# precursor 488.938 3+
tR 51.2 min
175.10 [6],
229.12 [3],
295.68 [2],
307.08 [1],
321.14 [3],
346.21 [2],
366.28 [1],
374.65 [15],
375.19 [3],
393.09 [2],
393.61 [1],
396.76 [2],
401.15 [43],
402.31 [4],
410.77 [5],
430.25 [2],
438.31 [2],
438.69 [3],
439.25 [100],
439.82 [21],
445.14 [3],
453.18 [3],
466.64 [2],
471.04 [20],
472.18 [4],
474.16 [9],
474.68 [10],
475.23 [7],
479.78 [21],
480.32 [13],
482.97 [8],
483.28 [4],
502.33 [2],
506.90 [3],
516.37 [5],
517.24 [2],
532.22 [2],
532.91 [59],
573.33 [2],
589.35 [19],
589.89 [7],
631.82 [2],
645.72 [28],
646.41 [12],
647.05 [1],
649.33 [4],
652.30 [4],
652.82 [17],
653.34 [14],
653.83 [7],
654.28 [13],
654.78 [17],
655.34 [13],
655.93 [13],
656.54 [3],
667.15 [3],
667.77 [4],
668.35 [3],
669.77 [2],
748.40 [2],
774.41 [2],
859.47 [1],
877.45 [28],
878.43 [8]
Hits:
1. (tmtpro)-RETEEDLLR | almost certain
Elemental formula: C55[13C]7H106N16[15N]2O22; Calculated monoisotopic mass: 1463.7905 Da; Bond coverage: 6 of 8; Source protein: Diaminopimelate decarboxylase (lysA, A0A291QFJ8); Species: Streptomyces formicae
Peaks accounted for:
175.10  y1
295.68  b2^2
401.15  y3
402.31  y3 isotope
410.77  b4^2
438.31  y7^2
482.97  prec-H2O^3
516.37  y4
517.24  y4 isotope
532.91  b6^2
589.35  b7^2
645.72  b8^2

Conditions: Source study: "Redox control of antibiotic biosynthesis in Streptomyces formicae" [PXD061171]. Source organism: Streptomyces formicae. Sample details: material: whole-cell biomass; medium: SFM agar; time: 5 days growth. Digestion was done with trypsin. The instrument was Orbitrap Eclipse, and the fragmentation method was CID. Fragment masses are of low resolution, good to about 0.5 m/z.